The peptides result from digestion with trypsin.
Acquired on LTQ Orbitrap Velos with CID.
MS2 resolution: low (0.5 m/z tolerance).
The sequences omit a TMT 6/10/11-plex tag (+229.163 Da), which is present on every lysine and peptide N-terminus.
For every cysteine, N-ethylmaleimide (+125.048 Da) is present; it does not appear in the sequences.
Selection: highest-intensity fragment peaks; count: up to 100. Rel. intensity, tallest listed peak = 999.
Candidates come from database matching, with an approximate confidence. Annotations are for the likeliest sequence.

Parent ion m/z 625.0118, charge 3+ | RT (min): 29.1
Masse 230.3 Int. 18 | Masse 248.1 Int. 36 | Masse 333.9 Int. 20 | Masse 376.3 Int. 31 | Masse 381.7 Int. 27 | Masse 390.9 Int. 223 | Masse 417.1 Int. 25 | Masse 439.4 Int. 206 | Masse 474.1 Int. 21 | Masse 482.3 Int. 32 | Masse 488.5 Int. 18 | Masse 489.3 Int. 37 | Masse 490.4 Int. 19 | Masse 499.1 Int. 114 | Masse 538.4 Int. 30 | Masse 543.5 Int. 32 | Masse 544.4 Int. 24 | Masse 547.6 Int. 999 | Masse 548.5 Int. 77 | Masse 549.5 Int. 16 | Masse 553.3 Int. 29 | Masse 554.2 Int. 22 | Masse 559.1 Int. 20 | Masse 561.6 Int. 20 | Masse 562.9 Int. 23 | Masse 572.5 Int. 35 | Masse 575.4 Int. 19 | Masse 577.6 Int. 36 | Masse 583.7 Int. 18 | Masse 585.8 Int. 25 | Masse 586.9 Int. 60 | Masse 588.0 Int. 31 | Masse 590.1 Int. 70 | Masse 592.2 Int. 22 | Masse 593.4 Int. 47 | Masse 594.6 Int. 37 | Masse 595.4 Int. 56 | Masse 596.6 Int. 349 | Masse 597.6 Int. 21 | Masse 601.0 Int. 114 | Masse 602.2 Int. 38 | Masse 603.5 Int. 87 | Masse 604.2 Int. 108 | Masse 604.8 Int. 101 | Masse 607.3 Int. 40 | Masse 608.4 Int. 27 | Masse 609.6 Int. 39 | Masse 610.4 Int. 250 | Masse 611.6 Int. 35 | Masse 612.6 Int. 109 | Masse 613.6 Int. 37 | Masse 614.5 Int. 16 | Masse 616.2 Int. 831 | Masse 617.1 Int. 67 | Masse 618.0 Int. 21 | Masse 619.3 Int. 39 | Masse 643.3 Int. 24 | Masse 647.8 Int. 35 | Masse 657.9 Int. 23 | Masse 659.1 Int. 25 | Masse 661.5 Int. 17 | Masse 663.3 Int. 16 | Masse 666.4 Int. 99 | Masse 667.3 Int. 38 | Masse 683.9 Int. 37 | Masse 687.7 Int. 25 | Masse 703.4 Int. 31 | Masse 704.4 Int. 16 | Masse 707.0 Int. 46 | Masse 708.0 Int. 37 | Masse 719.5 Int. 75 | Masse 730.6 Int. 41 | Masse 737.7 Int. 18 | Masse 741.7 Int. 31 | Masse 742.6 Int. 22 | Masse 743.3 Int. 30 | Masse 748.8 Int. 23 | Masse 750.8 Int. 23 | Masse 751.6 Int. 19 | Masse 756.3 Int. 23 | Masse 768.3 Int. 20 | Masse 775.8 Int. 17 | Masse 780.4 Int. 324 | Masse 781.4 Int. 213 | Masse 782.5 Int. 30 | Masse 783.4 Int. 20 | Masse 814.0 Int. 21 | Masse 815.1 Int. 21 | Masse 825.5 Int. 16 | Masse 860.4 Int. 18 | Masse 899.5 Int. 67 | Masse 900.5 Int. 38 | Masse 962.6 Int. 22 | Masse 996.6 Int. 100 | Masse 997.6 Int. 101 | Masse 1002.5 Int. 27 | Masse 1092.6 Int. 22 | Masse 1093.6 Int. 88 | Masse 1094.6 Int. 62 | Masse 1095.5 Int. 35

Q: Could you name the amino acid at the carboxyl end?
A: R, arginine.

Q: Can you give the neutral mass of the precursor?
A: M = (m/z − 1.00728) × 3 = 1872.014 Da.

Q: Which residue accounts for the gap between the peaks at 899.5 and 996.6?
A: Observed difference: 97.1. Matching residue: proline (P). Residue mass: 97.1.

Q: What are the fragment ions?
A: 703.4 = y6 | 899.5 = y8 | 996.6 = y9 | 499.1 = y9^2 | 1093.6 = y10 | 547.6 = y10^2 | 604.2 = y11^2 | 482.3 = b2 | 553.3 = b3 | 666.4 = b4 | 780.4 = b5 | 390.9 = b5^2 | 439.4 = b6^2 | 585.8 = b9^2 | 667.3 = b4 13C | 704.4 = y6 13C | 900.5 = y8 13C | 1094.6 = y10 13C

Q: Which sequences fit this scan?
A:
* DHALNPPPVLETNAR - 0.99

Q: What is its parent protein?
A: N-acetylglucosamine-1-phosphotransferase subunits alpha/beta (Gnptab, Q69ZN6), residues 798 to 812.

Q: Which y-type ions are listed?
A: y6, y8, y9, y10 and y11.

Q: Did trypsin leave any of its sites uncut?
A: None present.

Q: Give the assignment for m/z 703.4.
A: The ion y6 gives the peak at m/z 703.4; it corresponds to the last 6 residues (LETNAR), charge 1+.